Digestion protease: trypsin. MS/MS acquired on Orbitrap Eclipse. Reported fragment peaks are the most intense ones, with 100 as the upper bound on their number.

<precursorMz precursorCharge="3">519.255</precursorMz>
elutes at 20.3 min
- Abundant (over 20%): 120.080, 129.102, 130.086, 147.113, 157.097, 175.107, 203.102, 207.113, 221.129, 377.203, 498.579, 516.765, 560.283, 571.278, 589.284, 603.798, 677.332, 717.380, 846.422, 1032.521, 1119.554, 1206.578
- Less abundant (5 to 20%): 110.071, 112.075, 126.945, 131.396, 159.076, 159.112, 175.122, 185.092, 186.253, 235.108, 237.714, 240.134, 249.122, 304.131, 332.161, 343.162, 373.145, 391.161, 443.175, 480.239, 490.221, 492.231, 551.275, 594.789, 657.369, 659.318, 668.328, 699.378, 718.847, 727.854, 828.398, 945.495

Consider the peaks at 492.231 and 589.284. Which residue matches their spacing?
They sit 97.053 apart, and that matches proline (P) (residue mass 97.053).

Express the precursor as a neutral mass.
The expression (m/z − 1.00728) × 3 evaluates to 1554.743 Da.

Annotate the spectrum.
ion	m/z
y1	147.113
y3	377.203
y4	492.231
y5	589.284
y6	717.380
y7	846.422
y8	945.495
y9	1032.521
y9^2	516.765
y10	1119.554
y10^2	560.283
y11	1206.578
y11^2	603.798
y12^2	677.332
y13^2	727.854
b2	203.102
y1-18	129.102
y1-17	130.086
y5-18	571.278
y10-18^2	551.275
y11-18^2	594.789
y12-18^2	668.328
y13-18^2	718.847
b2-18	185.092
b3-18	332.161
a2	175.107
FS-28 internal	207.113
TF-28 internal	221.129
FS internal	235.108
TF internal	249.122
PDTE internal	443.175
Imm-F	120.080

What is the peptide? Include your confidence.
- TTFSSSVEKPDTEK | secure, 99%

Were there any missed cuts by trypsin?
None were missed.